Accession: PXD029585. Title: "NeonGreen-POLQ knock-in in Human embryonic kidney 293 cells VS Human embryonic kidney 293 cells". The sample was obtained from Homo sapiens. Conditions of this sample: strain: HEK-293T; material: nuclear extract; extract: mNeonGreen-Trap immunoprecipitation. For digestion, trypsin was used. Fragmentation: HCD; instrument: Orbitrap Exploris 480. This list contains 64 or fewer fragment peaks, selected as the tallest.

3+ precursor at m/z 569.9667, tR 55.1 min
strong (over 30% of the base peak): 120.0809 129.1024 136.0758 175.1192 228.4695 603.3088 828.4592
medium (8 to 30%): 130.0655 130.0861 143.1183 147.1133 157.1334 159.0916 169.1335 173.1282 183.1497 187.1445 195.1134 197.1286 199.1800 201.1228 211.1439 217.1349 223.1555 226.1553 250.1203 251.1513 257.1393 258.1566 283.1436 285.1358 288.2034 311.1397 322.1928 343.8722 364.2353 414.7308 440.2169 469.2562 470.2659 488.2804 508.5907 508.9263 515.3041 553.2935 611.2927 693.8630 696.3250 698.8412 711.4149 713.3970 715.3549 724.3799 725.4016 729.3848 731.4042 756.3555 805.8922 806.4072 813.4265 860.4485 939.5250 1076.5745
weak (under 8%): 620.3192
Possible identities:
* ALHFYTFPKDAELR (confidence 0.99)
Molecular formula: C81H118N20O21
Theoretical neutral mass: 1706.8780 Da
Error: +0.1 ppm
Bonds covered: 10 of 13
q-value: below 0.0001
Protein: THAP domain-containing protein 11 (THAP11, Q96EK4)
Residues: 20-33
Protein's organism: Homo sapiens
Neutral mass: 1706.878 Da
Labelled peaks: 175.1192 (y1), 288.2034 (y2), 488.2804 (y4), 603.3088 (y5), 731.4042 (y6), 828.4592 (y7), 414.7308 (y7²⁺), 1076.5745 (y9), 620.3192 (y10²⁺), 693.8630 (y11²⁺), 508.5907 (y12³⁺), 322.1928 (b3), 469.2562 (b4), 553.2935 (b9²⁺), 470.2659 (y4-H2O), 713.3970 (y6-H2O), 715.3549 (b6-H2O), 157.1334 (a2), 223.1555 (int(LH-CO)), 226.1553 (int(PK)), 251.1513 (int(LH)), 257.1393 (int(HF-CO)), 283.1436 (int(FY-CO)), 285.1358 (int(HF)), 311.1397 (int(FY)), 120.0809 (F immonium), 136.0758 (Y immonium), 508.9263 (y12³⁺ isotope)